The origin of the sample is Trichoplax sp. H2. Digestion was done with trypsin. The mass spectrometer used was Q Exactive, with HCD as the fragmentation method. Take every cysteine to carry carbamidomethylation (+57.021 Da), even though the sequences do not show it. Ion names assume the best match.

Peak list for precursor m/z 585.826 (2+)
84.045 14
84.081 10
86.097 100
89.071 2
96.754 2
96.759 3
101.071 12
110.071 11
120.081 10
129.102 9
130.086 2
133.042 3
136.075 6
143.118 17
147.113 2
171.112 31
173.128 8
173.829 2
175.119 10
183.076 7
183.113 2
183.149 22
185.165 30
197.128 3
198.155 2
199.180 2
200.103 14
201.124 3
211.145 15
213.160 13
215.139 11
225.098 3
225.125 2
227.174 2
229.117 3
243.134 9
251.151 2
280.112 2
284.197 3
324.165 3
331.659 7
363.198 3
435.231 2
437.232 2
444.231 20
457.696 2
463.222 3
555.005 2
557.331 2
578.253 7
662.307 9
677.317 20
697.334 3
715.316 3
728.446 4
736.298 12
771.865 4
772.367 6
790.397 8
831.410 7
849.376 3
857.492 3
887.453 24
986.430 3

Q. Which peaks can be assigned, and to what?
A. {"175.12": "y1", "463.22": "y4", "578.25": "y5", "677.32": "y6", "790.40": "y7", "887.45": "y8", "444.23": "y8++", "171.11": "b2", "284.20": "b3", "435.23": "y8-H2O++", "143.12": "a2", "183.15": "internal LP-CO", "185.17": "internal VL-CO", "211.15": "internal LP", "213.16": "internal VL", "86.10": "immonium L/I"}

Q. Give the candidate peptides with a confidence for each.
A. AVLPIVDNSSR - 99%

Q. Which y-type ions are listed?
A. y1, y4, y5, y6, y7 and y8.

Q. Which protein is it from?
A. Cytochrome P450 (TRIADDRAFT_23953, B3RU62, Trichoplax adhaerens), residues 158 to 168 (other genes whose proteins hold it: 1).